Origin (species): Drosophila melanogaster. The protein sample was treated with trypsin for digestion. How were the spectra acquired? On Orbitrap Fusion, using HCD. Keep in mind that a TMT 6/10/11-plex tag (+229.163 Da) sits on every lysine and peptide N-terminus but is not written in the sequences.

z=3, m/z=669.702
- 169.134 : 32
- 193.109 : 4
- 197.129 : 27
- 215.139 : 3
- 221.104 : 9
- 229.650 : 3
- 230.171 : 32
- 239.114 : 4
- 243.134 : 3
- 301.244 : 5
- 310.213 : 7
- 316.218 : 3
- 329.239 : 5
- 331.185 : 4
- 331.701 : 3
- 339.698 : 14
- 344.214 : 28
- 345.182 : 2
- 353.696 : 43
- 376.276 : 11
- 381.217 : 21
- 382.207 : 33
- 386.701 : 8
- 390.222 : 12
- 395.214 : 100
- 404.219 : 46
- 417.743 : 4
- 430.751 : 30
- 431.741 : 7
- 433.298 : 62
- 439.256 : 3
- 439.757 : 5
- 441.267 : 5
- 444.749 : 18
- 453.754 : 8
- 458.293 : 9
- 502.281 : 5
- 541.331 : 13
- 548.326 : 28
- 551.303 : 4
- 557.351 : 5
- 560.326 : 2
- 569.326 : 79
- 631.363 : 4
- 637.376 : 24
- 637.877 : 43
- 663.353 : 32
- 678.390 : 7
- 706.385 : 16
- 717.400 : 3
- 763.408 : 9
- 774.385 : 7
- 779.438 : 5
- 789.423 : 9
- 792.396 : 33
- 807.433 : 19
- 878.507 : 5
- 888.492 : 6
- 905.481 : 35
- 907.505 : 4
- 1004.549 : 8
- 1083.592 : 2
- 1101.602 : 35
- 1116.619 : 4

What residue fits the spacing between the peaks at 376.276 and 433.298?
Taking the difference yields 57.022, in agreement with glycine (G), residue mass 57.021.

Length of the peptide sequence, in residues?
Length: 14 residues.

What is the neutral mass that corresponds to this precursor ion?
The expression (m/z − 1.00728) × 3 evaluates to 2006.084 Da.

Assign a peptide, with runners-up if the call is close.
- NPQHTVPVLEDDGK | 99%

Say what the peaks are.
169.134 int. VP-CO
197.129 int. VP
215.139 int. LE-CO
221.104 int. HT-H2O
230.171 whole tag
239.114 int. HT
243.134 int. LE
310.213 int. PVL
316.218 a1+
344.214 b1+
345.182 b4-NH3++
353.696 b4++
376.276 y1+
395.214 b5-H2O++
404.219 b5++
433.298 y2+
439.256 int. PVLE
441.267 b2+
444.749 b6-H2O++
453.754 b6++
502.281 b7++
541.331 a3+
548.326 y3+
551.303 y8++
569.326 b3+
663.353 y4+
678.390 a4+
706.385 b4+
774.385 y5-H2O+
779.438 a5+
789.423 b5-H2O+
792.396 y5+
807.433 b5+
888.492 b6-H2O+
905.481 y6+
1004.549 y7+
1083.592 y8-H2O+
1101.602 y8+

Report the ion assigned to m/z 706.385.
It is b4+ at m/z 706.385: the first 4 residues (NPQH), charge 1+.

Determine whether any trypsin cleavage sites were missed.
No site was missed.

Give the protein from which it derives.
IP05783p (GstE9-RA, D8FT08), residues 58 to 71; it is shared, with other genes numbering 1.

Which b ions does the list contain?
b1, b2, b3, b4, b5, b6 and b7.